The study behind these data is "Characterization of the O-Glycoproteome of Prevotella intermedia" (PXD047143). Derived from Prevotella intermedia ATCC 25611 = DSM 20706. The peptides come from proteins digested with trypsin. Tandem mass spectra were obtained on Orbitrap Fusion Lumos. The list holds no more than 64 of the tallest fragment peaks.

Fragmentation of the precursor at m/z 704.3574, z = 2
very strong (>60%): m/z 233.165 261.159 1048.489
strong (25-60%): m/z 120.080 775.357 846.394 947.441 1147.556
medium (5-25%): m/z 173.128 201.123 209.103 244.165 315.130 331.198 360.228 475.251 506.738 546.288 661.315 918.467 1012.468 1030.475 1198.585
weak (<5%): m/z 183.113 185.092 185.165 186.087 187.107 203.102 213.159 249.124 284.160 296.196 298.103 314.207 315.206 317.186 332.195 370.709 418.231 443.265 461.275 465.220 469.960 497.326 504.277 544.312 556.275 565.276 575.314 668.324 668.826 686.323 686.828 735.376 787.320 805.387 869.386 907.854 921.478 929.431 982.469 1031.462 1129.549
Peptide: FLVTTANDAGSSPK
ID confidence: 0.99
Next best: none in contention
Mods: none
Chemical formula: C61H98N16O22
Precursor mass error: -2.8 ppm
Precursor neutral mass: 1406.700 Da
Interpreted peaks:
| m/z | ion |
|---|---|
| 244.165 | y_2 |
| 331.198 | y_3 |
| 418.231 | y_4 |
| 475.251 | y_5 |
| 546.288 | y_6 |
| 661.315 | y_7 |
| 775.357 | y_8 |
| 846.394 | y_9 |
| 947.441 | y_10 |
| 1048.489 | y_11 |
| 1147.556 | y_12 |
| 261.159 | b_2 |
| 360.228 | b_3 |
| 461.275 | b_4 |
| 929.431 | y_10-H2O |
| 465.220 | y_10-H2O++ |
| 1030.475 | y_11-H2O |
| 1031.462 | y_11-NH3 |
| 1129.549 | y_12-H2O |
| 565.276 | y_12-H2O++ |
| 443.265 | b_4-H2O |
| 544.312 | b_5-H2O |
| 233.165 | a_2 |
| 173.128 | internal-VT-CO |
| 183.113 | internal-VT-H2O |
| 185.092 | internal-SP |
| 185.165 | internal-LV-CO |
| 201.123 | internal-VT |
| 203.102 | internal-TT |
| 213.159 | internal-LV |
| 296.196 | internal-LVT-H2O |
| 314.207 | internal-LVT |
| 120.080 | immonium F |
Looks chimeric with: ANEILM(ox)M(ox)ATAAGGK/2 at m/z 705.34, with b_2 186.087, b_3 315.130, y_4 332.195, y_6 504.277, y_7 575.314, y_9 869.386, y_10 982.469